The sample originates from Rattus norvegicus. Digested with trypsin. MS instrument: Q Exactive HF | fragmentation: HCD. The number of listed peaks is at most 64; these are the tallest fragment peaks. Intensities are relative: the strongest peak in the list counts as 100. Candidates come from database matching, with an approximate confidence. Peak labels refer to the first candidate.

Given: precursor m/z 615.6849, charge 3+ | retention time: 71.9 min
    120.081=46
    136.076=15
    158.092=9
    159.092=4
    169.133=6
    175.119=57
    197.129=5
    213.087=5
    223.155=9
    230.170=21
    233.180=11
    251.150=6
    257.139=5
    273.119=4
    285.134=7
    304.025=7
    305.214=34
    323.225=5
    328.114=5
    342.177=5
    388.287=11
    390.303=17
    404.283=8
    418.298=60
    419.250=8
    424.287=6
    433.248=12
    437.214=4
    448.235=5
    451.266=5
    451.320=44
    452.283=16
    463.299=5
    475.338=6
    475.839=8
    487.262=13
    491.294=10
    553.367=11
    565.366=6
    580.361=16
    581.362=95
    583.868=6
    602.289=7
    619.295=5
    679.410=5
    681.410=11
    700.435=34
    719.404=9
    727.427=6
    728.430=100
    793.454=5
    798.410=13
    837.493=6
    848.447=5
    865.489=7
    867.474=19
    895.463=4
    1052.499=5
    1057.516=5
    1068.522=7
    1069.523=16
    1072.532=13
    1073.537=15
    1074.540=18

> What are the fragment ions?
imm. F (120.081), imm. Y (136.076), HI-CO internal (223.155), HI internal (251.150), FH-CO internal (257.139), FH internal (285.134), cleaved tag (305.214), a1 (390.303), b1 (418.298), b4++ (433.248), HIGE internal (437.214), y1 (451.320), a2 (553.367), y2 (580.361), b2 (581.362), y3 (681.410), a3 (700.435), b3 (728.430), a4 (837.493), b4 (865.489), y5 (867.474)

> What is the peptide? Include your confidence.
(tmtpro)-LYFHIGETEK(tmtpro) (0.99)

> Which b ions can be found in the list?
b1, b2, b3 and b4.

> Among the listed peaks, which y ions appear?
y1, y2, y3 and y5.